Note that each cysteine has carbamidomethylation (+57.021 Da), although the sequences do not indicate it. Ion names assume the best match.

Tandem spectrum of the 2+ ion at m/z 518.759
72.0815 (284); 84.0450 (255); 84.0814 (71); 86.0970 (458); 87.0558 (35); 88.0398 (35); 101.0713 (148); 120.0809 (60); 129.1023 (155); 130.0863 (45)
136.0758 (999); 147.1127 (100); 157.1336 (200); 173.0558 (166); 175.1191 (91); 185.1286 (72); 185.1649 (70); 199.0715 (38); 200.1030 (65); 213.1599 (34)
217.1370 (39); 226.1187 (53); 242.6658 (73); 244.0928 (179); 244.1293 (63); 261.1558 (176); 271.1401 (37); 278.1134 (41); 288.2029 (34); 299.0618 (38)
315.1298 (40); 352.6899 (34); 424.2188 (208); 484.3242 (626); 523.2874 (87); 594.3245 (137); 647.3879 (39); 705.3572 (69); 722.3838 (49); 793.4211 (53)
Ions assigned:
ion	m/z
imm(Y)	136.08
y4	484.32
imm(L/I)	86.10
imm(V)	72.08
a1	84.05
imm(Q)	101.07
y1	175.12
y4^2	242.67
internal-VL-CO	185.16
y6-NH3	793.42
y5	647.39
a2	199.07
imm(D)	88.04
internal-VL	213.16
y2	288.20
Best match: (pyro)-QDYYPVLR (prob. 0.95)
Mods: cyclisation to pyroglutamate on the N-terminus; Molecular formula: C49H69N11O14; Share of listed intensity explained: 59%; Bonds covered: 4 of 7; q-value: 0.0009

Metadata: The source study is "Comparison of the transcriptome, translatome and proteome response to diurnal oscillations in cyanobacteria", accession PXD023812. Organism: Synechocystis sp. PCC 6803 substr. GT-I. Sample details: strain: PCC 6803 substrain GT-I; material: cells; medium: BG-11; setting: turbidostat photobioreactor, artificial day-night light regime, 7% CO2. The protease here was trypsin. The measurements used Q Exactive HF as the mass spectrometer and HCD for fragmentation.